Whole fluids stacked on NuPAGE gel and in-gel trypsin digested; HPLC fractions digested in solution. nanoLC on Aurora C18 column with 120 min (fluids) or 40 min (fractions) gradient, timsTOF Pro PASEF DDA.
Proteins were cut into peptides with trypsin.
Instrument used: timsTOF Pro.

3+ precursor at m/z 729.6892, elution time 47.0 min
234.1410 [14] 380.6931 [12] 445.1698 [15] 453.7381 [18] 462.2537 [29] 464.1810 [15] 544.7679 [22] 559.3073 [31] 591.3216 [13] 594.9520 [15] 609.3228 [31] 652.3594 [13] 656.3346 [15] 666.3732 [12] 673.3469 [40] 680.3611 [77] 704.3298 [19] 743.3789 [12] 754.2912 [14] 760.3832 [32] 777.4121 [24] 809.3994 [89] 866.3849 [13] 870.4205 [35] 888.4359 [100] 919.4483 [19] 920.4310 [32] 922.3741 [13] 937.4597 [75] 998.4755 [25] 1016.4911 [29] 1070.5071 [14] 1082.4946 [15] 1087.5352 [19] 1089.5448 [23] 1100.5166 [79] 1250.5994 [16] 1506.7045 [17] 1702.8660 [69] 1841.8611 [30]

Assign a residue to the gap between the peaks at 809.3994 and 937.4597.
The distance between the peaks is 128.0603, which fits the residue mass of glutamine (Q), 128.0586.

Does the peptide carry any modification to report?
No, none.

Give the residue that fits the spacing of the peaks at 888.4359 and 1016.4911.
The gap comes to 128.0552. The residue that fits is glutamine (Q), residue mass 128.0586.

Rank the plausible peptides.
1) KTTVENSQQAYQEAFDISK	99%

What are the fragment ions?
234.14 y2, 380.69 b7++, 462.25 y4, 559.31 b5, 609.32 y5, 673.35 b6, 680.36 y6, 760.38 b7, 809.40 y7, 870.42 b8-H2O, 888.44 b8, 919.45 y8-H2O, 920.43 y8-NH3, 937.46 y8, 998.48 b9-H2O, 1016.49 b9, 1070.51 b10-NH3, 1082.49 y9-H2O, 1087.54 b10, 1100.52 y9, 1250.60 b11

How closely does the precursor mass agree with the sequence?
-1.5 ppm, based on a calculated m/z of 729.6903.

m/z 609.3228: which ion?
m/z 609.3228 is due to y5, that is, the last 5 residues (FDISK), charge 1+.